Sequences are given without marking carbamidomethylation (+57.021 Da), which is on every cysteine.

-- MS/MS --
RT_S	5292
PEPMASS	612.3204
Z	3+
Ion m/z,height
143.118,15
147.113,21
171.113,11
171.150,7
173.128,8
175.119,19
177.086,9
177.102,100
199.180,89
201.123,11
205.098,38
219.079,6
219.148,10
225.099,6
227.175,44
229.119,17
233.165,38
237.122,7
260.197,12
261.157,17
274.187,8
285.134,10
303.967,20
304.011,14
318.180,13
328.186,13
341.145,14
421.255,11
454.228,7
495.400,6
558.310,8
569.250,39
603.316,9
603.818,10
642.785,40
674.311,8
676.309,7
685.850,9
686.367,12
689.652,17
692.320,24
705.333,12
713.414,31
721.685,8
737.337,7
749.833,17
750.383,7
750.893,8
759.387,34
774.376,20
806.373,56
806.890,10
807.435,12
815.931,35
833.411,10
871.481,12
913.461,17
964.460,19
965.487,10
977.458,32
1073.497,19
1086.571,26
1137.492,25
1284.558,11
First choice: GFLFFHSQGTPNEIIK
Conf.: almost certain
Formula: C87H127N21O23
Calculated monoisotopic mass: 1833.9414 Da
Error: -1.1 ppm
Matched intensity: 32%
Neutral mass: 1833.939 Da
Order taken from the database: G1-F2, F5-H6, S7-Q8, G9-T10, P11-I14
Annotated peaks: 177.102 = a2, 205.098 = b2, 815.931 = y14²⁺, 759.387 = y13²⁺, 713.414 = y6, 1086.571 = y10, 147.113 = y1, 964.460 = b8, 341.145 = PNE internal, 318.180 = b3, 260.197 = y2, 871.481 = y8, 603.818 = y11-NH3²⁺, 603.316 = y11-H2O²⁺, 685.850 = y12²⁺, 454.228 = PNEI internal, 750.383 = y13-H2O²⁺
Probably mixed in: LILDVFCGSQM[Oxidation]HFVR/3 at m/z 613.31, with 175.119 = y1, 227.175 = b2, 274.187 = y2, 421.255 = y3, 558.310 = y4, 977.458 = y8, 1137.492 = y9, 1284.558 = y10

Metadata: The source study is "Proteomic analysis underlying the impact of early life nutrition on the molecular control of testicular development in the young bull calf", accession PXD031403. The sample derives from Bos taurus. The sample: material: testes parenchyma. Proteolysis was carried out with trypsin. How were the spectra acquired? On Q Exactive, using HCD.